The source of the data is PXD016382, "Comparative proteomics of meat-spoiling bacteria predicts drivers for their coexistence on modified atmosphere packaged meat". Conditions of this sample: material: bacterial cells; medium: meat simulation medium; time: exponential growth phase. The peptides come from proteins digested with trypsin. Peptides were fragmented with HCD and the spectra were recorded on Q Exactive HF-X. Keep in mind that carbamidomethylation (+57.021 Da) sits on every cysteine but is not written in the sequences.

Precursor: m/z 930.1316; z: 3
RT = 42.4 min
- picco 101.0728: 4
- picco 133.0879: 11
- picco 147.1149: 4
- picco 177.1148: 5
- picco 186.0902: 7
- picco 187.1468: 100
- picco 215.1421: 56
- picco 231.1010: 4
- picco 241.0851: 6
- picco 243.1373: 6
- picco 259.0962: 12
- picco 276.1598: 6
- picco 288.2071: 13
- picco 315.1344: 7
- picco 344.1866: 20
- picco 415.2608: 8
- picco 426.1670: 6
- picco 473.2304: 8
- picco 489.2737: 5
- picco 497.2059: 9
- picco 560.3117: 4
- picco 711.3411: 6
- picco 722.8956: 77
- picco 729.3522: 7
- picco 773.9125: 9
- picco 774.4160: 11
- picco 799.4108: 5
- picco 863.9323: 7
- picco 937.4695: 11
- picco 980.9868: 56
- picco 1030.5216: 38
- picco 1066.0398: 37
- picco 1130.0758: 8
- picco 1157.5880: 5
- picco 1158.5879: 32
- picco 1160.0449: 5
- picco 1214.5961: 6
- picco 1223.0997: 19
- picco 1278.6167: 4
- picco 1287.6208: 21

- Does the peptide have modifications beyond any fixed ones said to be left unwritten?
  Negative.

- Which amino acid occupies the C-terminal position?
  Lysine (K)

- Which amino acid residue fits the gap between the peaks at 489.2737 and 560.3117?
  Here the gap is 71.0380, a match for alanine (A) with its residue mass of 71.0371.

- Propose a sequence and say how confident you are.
  TLEEGQAVSFEVEEGNRGPQAANVEK
Reliability: 99%

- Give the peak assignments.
  147.1149,y1+
276.1598,y2+
489.2737,y4+
560.3117,y5+
799.4108,y15++
863.9323,y16++
937.4695,y17++
980.9868,y18++
1030.5216,y19++
1066.0398,y20++
1130.0758,y21++
1158.5879,y22++
1223.0997,y23++
1287.6208,y24++
215.1421,b2+
344.1866,b3+
473.2304,b4+
729.3522,b7+
1214.5961,y23-NH3++
1278.6167,y24-H2O++
711.3411,b7-H2O+
187.1468,a2+
186.0902,internal-GQ
231.1010,internal-EE-CO
241.0851,internal-EE-H2O
243.1373,internal-LE
259.0962,internal-EE
315.1344,internal-EGQ
101.0728,Q immonium

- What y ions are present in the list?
  y1, y2, y4, y5, y15, y16, y17, y18, y19, y20, y21, y22, y23 and y24.

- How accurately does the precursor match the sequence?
  Calculation gives m/z 930.1177, hence an error of +15.0 ppm.

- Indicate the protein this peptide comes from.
  Cold-shock protein (CKN69_00580, A0A2R8A1N4, Carnobacterium divergens), residues 40 to 65.

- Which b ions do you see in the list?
  b2, b3, b4 and b7.